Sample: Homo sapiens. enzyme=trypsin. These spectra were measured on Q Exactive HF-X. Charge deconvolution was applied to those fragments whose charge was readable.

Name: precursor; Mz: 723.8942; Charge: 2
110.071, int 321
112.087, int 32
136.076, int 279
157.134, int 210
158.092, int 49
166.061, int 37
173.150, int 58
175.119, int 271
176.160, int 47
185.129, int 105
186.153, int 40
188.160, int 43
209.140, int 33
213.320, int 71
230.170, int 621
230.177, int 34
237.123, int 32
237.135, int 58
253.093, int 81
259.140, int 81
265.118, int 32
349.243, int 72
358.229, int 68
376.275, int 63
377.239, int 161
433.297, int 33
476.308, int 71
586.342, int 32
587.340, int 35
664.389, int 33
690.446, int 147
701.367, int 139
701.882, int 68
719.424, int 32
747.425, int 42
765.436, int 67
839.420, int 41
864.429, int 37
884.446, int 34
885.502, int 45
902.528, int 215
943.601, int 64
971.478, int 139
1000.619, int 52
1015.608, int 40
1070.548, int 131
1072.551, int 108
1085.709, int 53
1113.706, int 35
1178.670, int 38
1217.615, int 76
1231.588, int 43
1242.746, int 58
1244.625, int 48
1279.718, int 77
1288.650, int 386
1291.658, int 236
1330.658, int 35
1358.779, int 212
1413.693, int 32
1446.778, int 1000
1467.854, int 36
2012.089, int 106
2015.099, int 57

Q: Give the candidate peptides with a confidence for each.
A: [TMT6plex]-FVSTTYSGVTR
ID confidence: very high
Other contenders: -

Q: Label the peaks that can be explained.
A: 112.09 immonium R-NH3, 136.08 immonium Y, 158.09 y1-NH3, 175.12 y1, 230.17 intact tag, 259.14 y2-NH3, 349.24 a1, 377.24 b1, 476.31 b2, 664.39 b4, 747.43 b5-H2O, 765.44 b5, 884.45 y8, 971.48 y9, 1070.55 y10, 1072.55 b8, 1446.78 precursor